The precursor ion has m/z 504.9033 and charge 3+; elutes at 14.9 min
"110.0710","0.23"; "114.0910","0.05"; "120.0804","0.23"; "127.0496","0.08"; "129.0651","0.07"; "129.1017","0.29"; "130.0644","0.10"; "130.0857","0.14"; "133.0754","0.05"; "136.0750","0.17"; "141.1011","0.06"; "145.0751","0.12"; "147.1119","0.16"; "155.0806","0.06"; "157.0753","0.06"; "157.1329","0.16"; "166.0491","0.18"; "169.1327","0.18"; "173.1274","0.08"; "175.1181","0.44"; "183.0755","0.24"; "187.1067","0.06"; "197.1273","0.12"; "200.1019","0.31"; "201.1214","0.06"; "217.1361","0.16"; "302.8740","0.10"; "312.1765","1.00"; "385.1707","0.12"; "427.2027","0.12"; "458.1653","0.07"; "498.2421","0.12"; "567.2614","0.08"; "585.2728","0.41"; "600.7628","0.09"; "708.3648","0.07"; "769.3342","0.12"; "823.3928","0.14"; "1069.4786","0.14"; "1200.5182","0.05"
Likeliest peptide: AQIMNVS[-18.0106]W[+15.9949]SADHR
How sure: 0.60
Also possible: AQIM[+15.9949]NVS[-18.0106]WSADHR (0.30); another sequence or form (0.10)
Source protein: Lipoamide acyltransferase component of branched-chain alpha-keto acid dehydrogenase complex, mitochondrial (Dbt, P53395)
Position in protein: 441-453
Neutral mass: 1511.688 Da
Matched peaks for the leading candidate: 312.1765 is y2, 175.1181 is y1, 585.2728 is y5, 200.1019 is b2, 183.0755 is b2-NH3, 110.0710 is imm(H), 1069.4786 is y9, 769.3342 is y6-H2O, 385.1707 is y6-H2O(2+), 427.2027 is y3, 498.2421 is y4, 600.7628 is y10(2+), 567.2614 is y5-H2O, 1200.5182 is y10

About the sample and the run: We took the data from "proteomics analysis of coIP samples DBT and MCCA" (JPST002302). Sample organism: Mus musculus. Sample conditions: genotype: wild type; treatment: anti-DBT antibody pull-down. Digestion enzyme: trypsin. The instrument in this experiment was Q Exactive; ions were fragmented by HCD.